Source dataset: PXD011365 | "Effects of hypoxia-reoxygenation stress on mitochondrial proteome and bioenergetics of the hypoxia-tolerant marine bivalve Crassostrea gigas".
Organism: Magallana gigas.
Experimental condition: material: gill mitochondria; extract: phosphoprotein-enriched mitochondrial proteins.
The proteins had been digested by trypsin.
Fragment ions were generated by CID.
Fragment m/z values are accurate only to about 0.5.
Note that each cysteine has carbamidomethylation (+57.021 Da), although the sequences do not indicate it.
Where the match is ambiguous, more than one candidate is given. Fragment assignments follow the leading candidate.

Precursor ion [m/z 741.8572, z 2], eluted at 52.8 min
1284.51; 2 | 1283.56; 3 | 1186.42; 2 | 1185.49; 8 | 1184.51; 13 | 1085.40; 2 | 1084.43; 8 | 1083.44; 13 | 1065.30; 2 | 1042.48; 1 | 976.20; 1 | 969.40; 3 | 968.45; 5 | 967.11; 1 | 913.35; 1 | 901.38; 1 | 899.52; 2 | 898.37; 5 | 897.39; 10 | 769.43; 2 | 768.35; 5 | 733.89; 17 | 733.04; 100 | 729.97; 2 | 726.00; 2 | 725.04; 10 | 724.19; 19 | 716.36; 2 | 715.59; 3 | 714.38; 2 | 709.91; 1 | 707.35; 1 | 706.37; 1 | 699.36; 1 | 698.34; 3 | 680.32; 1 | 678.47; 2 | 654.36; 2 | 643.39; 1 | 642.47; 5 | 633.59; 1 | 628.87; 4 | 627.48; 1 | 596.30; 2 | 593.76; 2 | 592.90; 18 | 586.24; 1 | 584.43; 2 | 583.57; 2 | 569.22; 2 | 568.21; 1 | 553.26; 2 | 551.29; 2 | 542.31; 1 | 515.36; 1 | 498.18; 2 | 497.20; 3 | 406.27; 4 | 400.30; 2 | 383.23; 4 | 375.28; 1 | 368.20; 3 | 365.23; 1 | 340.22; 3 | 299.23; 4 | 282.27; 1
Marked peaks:
- y4, 406.27
- y5, 553.26
- y7, 768.35
- y8, 897.39
- y9, 968.45
- y10, 1083.44
- y11, 1184.51
- y11++, 592.90
- y12, 1283.56
- y12++, 642.47
- b3, 299.23
- b4-NH3, 383.23
- b5-H2O, 497.20
- b7-NH3, 698.34
- prec-H2O++, 733.04
- b7-NH3 isotope, 699.36
- y7 isotope, 769.43
- y8 isotope, 898.37
- y9 isotope, 969.40
- y10 isotope, 1084.43
- y11 isotope, 1185.49
- y12 isotope, 1284.51
Assignment: QAVTN[+0.9840]AENTFSATK
Confidence: 99%
Mods: deamidation on N5
Theoretical neutral mass: 1481.6998 Da
Explained intensity: 66%
Bond coverage: 8 of 13
Measured neutral mass: 1481.700 Da
Residues the ladder does not order: Q1-A2, N8-T9, S11-K14